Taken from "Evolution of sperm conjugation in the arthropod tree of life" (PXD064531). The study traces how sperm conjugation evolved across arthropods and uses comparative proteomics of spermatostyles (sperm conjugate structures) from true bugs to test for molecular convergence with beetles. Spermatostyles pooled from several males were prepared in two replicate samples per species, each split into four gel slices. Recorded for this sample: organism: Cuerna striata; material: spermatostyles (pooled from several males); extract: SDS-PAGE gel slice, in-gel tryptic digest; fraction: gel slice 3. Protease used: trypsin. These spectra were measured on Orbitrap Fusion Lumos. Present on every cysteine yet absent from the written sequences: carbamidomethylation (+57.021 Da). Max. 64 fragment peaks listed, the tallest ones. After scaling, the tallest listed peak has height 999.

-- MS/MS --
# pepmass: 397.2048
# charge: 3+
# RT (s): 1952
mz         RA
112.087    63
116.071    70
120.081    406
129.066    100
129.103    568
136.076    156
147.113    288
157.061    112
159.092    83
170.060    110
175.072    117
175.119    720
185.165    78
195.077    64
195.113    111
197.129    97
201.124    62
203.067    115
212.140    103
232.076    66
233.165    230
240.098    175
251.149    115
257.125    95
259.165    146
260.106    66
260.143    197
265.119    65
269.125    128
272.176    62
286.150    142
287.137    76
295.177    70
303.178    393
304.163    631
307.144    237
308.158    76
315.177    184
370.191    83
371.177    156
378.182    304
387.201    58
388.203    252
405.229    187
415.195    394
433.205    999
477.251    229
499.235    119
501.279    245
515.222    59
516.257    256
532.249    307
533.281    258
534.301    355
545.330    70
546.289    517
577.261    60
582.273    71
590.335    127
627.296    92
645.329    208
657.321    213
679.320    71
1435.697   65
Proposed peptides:
1. KMQQQLEER (99%)
Mods: none
Formula: C48H84N16O17S
Calculated mass: 1188.5921 Da
Precursor mass error: +0.4 ppm
Precursor neutral mass: 1188.593 Da
Fragment ions: 175.119 (y1); 304.163 (y2); 433.205 (y3); 546.289 (y4); 260.143 (b2); 388.203 (b3); 516.257 (b4); 286.150 (y2-H2O); 287.137 (y2-NH3); 415.195 (y3-H2O); 657.321 (y5-NH3); 370.191 (b3-H2O); 371.177 (b3-NH3); 499.235 (b4-NH3); 627.296 (b5-NH3); 112.087 (immonium R-NH3)